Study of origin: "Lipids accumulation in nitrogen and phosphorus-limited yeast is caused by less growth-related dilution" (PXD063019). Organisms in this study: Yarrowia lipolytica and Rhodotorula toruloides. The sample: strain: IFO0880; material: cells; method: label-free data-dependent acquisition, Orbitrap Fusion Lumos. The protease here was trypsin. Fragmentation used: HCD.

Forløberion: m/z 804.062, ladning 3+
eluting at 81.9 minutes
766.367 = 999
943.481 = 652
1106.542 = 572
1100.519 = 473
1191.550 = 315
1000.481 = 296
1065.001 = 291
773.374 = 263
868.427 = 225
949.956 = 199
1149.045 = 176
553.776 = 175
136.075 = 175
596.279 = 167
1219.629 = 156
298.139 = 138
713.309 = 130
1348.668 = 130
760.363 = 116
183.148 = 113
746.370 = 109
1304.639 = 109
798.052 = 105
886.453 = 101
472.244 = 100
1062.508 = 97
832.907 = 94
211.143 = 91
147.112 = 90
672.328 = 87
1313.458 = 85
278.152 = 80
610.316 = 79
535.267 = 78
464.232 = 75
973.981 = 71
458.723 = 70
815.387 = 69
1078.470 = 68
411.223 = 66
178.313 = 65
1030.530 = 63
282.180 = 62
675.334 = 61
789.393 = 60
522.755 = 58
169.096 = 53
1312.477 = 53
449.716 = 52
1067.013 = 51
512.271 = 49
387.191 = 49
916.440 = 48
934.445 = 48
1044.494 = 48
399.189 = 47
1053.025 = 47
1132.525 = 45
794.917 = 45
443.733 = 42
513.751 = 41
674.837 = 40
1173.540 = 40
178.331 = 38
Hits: {"LPAETYASTQELYGITHAWMK": "99%"}
Source protein: BY PROTMAP: gi|647397629|emb|CDR40821.1| RHTO0S05e07624g1_1 [Rhodosporidium toruloides] (FGENESH: predicted gene_12.174, A0A0K3CMF0)
Residues the ladder does not order: none
Ion assignments: 147.112 (y1); 278.152 (y2); 464.232 (y3); 535.267 (y4); 672.328 (y5); 773.374 (y6); 387.191 (y6^2+); 886.453 (y7); 443.733 (y7^2+); 943.481 (y8); 472.244 (y8^2+); 1106.542 (y9); 553.776 (y9^2+); 1219.629 (y10); 610.316 (y10^2+); 1348.668 (y11); 674.837 (y11^2+); 789.393 (y13^2+); 832.907 (y14^2+); 868.427 (y15^2+); 949.956 (y16^2+); 1000.481 (y17^2+); 1065.001 (y18^2+); 1100.519 (y19^2+); 1149.045 (y20^2+); 766.367 (y20^3+); 211.143 (b2); 282.180 (b3); 411.223 (b4); 512.271 (b5); 675.334 (b6); 746.370 (b7); 934.445 (b9); 1062.508 (b10); 1191.550 (b11); 1304.639 (b12); 973.981 (b18^2+); 1067.013 (b19^2+); 1132.525 (b20^2+); 815.387 (b8-H2O); 916.440 (b9-H2O); 1044.494 (b10-H2O); 1173.540 (b11-H2O); 183.148 (a2); 798.052 (precursor-H2O^3+); 169.096 (internal PA); 298.139 (internal PAE); 399.189 (internal PAET); 136.075 (immonium Y)